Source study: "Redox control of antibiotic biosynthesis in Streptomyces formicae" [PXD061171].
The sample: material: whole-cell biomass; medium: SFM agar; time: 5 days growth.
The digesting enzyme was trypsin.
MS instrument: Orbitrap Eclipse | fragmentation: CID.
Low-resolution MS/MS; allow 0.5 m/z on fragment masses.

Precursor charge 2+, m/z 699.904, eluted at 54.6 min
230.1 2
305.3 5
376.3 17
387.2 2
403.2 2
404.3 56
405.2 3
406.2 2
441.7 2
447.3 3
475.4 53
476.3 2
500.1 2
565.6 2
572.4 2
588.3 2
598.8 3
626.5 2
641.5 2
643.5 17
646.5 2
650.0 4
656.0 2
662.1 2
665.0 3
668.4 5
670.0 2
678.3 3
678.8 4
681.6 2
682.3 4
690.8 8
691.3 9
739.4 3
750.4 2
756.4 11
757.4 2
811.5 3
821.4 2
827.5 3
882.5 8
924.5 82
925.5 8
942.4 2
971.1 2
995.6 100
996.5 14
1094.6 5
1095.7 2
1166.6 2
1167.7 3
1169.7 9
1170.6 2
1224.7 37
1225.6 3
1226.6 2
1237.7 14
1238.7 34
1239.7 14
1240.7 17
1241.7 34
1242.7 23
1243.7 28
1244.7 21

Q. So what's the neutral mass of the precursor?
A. 1397.793 Da, the result of (m/z minus 1.00728) times 2.

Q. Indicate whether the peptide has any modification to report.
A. Yes. To be listed: a TMTpro tag on the N-terminus.

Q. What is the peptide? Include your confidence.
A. [TMTpro]-VAPAPAALNDR
Probability correct: 0.99

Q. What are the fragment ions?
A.
a1 376.3
y3-NH3 387.2
b1 or y3 404.3
a2 447.3
b2 475.4
b2 iso1 476.3
b3 572.4
b4 643.5
precursor-H2O++ 690.8
y7-NH3 739.4
y7 756.4
y7 iso1 757.4
b6 811.5
y8 827.5
b7 882.5
y9 924.5
y9 iso1 925.5
y10 995.6
y10 iso1 996.5
b10 1224.7
b10 iso1 1225.6

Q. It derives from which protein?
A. Malate synthase (KY5_6603c, A0A291QIT9), residues 80 to 90.

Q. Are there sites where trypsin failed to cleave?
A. Zero missed sites.

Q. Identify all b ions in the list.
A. b2, b3, b4, b6, b7 and b10.